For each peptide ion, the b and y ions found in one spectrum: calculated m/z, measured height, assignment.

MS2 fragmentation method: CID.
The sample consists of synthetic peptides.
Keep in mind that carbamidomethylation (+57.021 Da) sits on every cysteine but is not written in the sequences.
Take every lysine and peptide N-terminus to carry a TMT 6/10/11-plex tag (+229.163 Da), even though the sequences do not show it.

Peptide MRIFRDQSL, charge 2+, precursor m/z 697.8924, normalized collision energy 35
361.21 2 b1
467.29 15 b5 2+
517.79 3 y8 2+
524.80 100 b6 2+
588.83 9 b7 2+
618.32 15 y5
630.40 2 b3
632.35 50 b8 2+
765.39 5 y6
777.46 4 b4
878.47 12 y7
933.57 1 b5
1034.57 1 y8
1048.59 2 b6

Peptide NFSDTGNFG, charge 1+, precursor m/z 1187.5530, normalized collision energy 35
344.21 3 b1
491.28 11 b2
578.31 13 b3
693.34 88 b4
794.39 27 b5
844.35 3 y8
851.41 21 b6
965.45 63 b7
1112.52 100 b8

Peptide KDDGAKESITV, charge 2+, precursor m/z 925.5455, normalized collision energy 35
587.43 13 b1
651.90 15 b6 2+
702.46 51 b2
716.42 45 b7 2+
759.94 49 b8 2+
816.48 54 b9 2+
817.48 100 b3
867.01 42 b10 2+
874.50 4 b4
905.55 7 y6
945.54 4 b5
976.59 3 y7
1033.61 73 y8
1148.64 27 y9
1263.66 9 y10

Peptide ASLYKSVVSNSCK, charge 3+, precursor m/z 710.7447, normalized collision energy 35
301.21 46 b1
376.28 10 y1
388.24 10 b2
501.32 10 b3
511.33 23 b5 2+
536.31 19 y2
554.84 65 b6 2+
604.38 77 b7 2+
623.34 25 y3
653.91 100 b8 2+
664.39 21 b4
697.43 31 b9 2+
733.92 13 y9 2+
737.38 17 y4
754.45 31 b10 2+
797.96 15 b11 2+
815.46 25 y10 2+
824.41 69 y5
872.00 12 y11 2+
877.98 10 b12 2+
915.51 44 y12 2+
923.48 54 y6
1021.64 4 b5
1022.55 12 y7
1108.68 4 b6
1109.58 12 y8
1306.81 6 b8

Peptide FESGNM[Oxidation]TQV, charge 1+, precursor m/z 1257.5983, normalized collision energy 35
377.24 5 b1
506.28 38 b2
593.31 23 b3
650.33 13 b4
665.29 1 y6
752.32 5 y7
764.38 53 b5
881.37 7 y8
911.41 35 b6
1012.46 45 b7
1140.52 100 b8

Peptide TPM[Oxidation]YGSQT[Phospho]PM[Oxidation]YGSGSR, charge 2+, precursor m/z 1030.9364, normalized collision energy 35
319.17 2 y3
331.22 7 b1
406.20 1 y4
463.23 6 y5
575.31 1 b3
626.29 5 y6
738.37 4 b4
743.79 2 y13 2+
773.32 1 y7
795.39 2 b5
817.30 6 y14 2+
865.83 6 y15 2+
870.38 100 y8
882.42 3 b6
1010.48 6 b7
1191.50 2 b8
1266.48 2 y11
1323.50 3 y12
1435.58 2 b10
1486.57 1 y13
1598.65 2 b11
1633.60 2 y14
1730.66 5 y15

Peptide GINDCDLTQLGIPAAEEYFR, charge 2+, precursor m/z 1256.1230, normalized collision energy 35
400.28 1 b2
485.25 8 y3
514.32 6 b3
614.29 10 y4
629.35 35 b4
633.33 1 y11 2+
743.34 2 y5
789.38 4 b5
814.37 6 y6
861.94 1 y15 2+
885.41 4 y7
904.40 57 b6
982.46 100 y8
1017.49 13 b7
1095.55 8 y9
1118.53 8 b8
1152.57 37 y10
1246.59 6 b9
1265.65 13 y11
1359.68 22 b10
1393.71 6 y12
1416.70 27 b11
1494.76 13 y13
1529.78 67 b12
1607.84 40 y14
1697.87 5 b14
1722.87 3 y15
1882.90 26 y16
1897.95 4 b16
1997.93 2 y17

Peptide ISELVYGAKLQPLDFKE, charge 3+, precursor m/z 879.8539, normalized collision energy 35
343.25 7 b1
430.29 4 b2
505.32 10 y2
559.33 15 b3
652.39 56 y3
672.41 19 b4
710.43 29 b9 2+
767.41 32 y4
771.48 22 b5
788.48 6 y9 2+
824.00 4 y10 2+
831.01 100 b11 2+
852.51 17 y11 2+
934.04 15 y12 2+
934.54 29 b6
936.07 11 b13 2+
977.55 74 y6
983.57 13 y13 2+
991.57 6 b7
993.59 78 b14 2+
1040.12 18 y14 2+
1062.60 7 b8
1067.12 4 b15 2+
1104.64 6 y15 2+
1105.61 9 y7
1148.15 38 y16 2+
1218.69 12 y8
1419.86 2 b9
1532.95 2 b10
1661.00 3 b11
1704.01 1 y11

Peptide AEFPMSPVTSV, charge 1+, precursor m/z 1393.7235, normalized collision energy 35
430.25 23 b2
502.29 7 y5
577.32 64 b3
589.32 3 y6
674.37 9 b4
805.41 32 b5
817.41 24 y8
892.44 73 b6
964.48 14 y9
989.50 7 b7
1088.56 52 b8
1093.52 3 y10
1189.61 35 b9
1276.64 100 b10

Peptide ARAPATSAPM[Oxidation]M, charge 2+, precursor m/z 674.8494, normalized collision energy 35
297.09 3 y2
301.21 1 b1
394.15 41 y3
399.25 2 b6 2+
442.76 6 b7 2+
457.31 7 b2
465.18 3 y4
478.28 23 b8 2+
526.81 21 b9 2+
528.35 7 b3
600.32 40 b10 2+
625.40 3 b4
653.26 6 y6
696.44 4 b5
797.48 6 b6
821.35 3 y8
884.52 9 b7
892.39 2 y9
955.55 100 b8
1048.49 2 y10